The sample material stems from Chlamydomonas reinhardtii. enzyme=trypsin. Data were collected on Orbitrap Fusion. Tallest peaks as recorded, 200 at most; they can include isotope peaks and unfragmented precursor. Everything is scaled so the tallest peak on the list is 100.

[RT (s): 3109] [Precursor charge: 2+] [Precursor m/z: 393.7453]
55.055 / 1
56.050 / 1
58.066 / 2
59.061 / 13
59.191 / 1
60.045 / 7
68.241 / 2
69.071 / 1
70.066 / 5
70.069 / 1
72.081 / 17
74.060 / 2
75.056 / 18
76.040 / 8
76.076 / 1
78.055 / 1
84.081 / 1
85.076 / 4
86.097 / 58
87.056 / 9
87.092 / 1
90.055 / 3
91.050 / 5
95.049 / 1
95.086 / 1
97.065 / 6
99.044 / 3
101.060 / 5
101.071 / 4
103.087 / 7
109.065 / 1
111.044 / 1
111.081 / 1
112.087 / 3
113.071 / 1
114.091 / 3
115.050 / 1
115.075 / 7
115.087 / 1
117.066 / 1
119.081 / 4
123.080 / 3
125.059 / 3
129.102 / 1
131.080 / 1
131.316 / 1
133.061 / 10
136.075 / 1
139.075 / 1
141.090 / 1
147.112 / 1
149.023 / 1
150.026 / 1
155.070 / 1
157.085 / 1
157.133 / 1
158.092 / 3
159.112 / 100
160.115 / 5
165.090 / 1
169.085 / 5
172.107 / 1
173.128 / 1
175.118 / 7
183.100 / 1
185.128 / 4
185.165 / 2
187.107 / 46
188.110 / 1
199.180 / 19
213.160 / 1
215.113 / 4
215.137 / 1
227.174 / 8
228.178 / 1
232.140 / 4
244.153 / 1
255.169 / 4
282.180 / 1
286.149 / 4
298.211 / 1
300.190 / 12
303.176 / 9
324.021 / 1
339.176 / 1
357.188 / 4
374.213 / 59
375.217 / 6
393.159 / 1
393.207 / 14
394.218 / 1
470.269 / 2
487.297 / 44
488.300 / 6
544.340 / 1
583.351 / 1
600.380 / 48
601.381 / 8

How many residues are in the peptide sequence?
Length: 8 residues.

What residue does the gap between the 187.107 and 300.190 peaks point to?
The spacing of 113.083 matches leucine or isoleucine (L/I), whose residue mass is 113.084.

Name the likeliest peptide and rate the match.
SVLLAAGR
Probability: 99%

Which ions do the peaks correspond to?
60.05: a1
72.08: imm V
86.10: imm L/I
112.09: imm R-NH3
157.13: int. LA-CO
158.09: y1-NH3
159.11: a2
160.12: a2 M+1
175.12: y1
185.13: int. LA
185.17: int. VL-CO
187.11: b2
188.11: b2 M+1
199.18: int. LL-CO
213.16: int. VL
215.11: y2-NH3
227.17: int. LL
228.18: int. LL M+1
232.14: y2
244.15: y5++
282.18: b3-H2O
286.15: y3-NH3
298.21: int. LLA
300.19: b3
303.18: y3
357.19: y4-NH3
374.21: y4
375.22: y4 M+1
470.27: y5-NH3
487.30: y5
488.30: y5 M+1
583.35: y6-NH3
600.38: y6
601.38: y6 M+1

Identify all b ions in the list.
b2 and b3.